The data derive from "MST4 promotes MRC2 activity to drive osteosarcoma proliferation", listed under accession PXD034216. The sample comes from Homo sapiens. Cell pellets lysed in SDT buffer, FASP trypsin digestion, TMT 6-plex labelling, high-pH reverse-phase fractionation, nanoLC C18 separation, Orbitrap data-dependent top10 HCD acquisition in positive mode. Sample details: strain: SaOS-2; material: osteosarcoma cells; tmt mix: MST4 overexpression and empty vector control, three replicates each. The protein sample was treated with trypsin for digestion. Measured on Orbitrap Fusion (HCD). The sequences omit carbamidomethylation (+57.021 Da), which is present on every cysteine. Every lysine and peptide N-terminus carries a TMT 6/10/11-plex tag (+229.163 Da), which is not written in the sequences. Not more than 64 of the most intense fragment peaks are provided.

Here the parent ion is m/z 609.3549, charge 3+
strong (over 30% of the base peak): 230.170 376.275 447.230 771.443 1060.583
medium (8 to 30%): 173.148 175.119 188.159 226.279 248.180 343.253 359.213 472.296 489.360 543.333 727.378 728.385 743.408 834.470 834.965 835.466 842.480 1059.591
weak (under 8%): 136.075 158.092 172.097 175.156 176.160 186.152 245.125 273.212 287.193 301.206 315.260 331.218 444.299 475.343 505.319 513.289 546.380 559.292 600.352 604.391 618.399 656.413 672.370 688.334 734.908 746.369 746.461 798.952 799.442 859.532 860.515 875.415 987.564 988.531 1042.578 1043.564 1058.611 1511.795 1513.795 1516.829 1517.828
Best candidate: AEEEYKLEK (prob. 0.90)
Elemental formula: C74[13C]12H139N14[15N]3O25 | Calculated mass: 1825.0442 Da | Precursor mass error: -0.7 ppm | Intensity explained: 22% | Bond coverage: 6 of 8 | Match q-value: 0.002 | Observed mass: 1825.043 Da | Residues whose order the peaks leave open: Y5-K6
Marked peaks: cleaved tag (230.170); y1 (376.275); immonium Y (136.075); y2 (505.319); y3 (618.399); b4 (688.334); b1 (301.206); a1 (273.212); b3 (559.292)